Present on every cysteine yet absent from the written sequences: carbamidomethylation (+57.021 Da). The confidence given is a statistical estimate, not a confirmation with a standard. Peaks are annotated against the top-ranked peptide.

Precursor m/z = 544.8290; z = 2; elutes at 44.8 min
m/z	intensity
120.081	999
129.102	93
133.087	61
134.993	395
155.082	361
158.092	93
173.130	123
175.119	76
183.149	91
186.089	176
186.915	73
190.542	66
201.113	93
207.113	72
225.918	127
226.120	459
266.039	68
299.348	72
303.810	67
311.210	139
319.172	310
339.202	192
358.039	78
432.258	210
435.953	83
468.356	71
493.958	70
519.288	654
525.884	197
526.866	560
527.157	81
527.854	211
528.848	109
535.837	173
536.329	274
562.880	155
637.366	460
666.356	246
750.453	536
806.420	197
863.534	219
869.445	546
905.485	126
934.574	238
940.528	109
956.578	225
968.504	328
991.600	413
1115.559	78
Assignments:
Imm-F: 120.081
y4-NH3: 519.288
y6: 750.453
y5: 637.366
b3: 226.120
y9: 991.600
b2: 155.082
y4: 536.329
y8: 934.574
y7: 863.534
b4: 339.202
a4: 311.210
y1-NH3: 158.092
y1: 175.119
Likeliest peptide: PGALLTFLTR 0.99
Formula: C51H85N13O13
Share of listed intensity explained: 47%

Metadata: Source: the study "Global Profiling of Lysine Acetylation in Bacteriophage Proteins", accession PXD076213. SDS lysis with sonication, acetone precipitation, solubilisation in urea, RapiGest or deoxycholate, reduction and alkylation, trypsin digestion, C18 desalting, PTMScan acetyl-lysine immunoaffinity enrichment, LC-MS/MS on a Q Exactive HF. Cleavage enzyme: trypsin. These are HCD spectra acquired on Q Exactive HF.